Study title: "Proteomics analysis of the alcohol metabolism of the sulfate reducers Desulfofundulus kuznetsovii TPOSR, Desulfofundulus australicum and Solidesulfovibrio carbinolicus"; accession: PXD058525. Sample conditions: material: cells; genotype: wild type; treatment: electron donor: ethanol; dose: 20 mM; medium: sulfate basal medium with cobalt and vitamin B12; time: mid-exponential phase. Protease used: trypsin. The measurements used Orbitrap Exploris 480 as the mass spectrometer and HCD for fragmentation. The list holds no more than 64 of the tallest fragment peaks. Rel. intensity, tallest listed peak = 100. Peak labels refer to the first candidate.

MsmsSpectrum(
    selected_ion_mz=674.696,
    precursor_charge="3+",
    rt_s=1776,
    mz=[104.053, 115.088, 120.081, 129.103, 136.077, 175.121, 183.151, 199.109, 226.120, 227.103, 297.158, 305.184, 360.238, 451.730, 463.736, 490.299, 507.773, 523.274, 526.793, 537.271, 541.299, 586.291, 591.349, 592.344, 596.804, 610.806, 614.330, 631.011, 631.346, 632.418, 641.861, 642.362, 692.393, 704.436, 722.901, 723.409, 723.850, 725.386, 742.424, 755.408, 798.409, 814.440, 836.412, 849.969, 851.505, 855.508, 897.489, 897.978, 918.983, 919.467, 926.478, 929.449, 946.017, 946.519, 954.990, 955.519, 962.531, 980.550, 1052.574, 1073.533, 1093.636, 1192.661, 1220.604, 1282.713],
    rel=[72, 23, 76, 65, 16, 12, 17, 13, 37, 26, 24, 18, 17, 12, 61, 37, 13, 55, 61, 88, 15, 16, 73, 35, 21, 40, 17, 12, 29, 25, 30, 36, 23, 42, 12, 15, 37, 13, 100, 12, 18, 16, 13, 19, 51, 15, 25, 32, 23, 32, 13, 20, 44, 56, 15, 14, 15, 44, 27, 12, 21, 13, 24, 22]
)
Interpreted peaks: y3 +TGK = 305.18 | y5 +GK = 490.30 | y6 +T = 591.35 | y7 +L = 704.44 | y8 +F = 851.51 | y9 +E = 980.55 | y10 +L = 1093.64 | y16++ = 897.49 | y17++ +P = 946.02 | y17+++ = 631.01 | b8 = 929.45 | b10++ +LE = 586.29 | y1-H2O = 129.10 | y9-H2O = 962.53 | M immonium = 104.05 | F immonium = 120.08 | y17++ isotope = 946.52
What it could be:
  MPSEKEQVLEFLTGKTGK [almost certain]
Mods: none; Calculated monoisotopic mass: 2021.0503 Da; Explained intensity: 36%; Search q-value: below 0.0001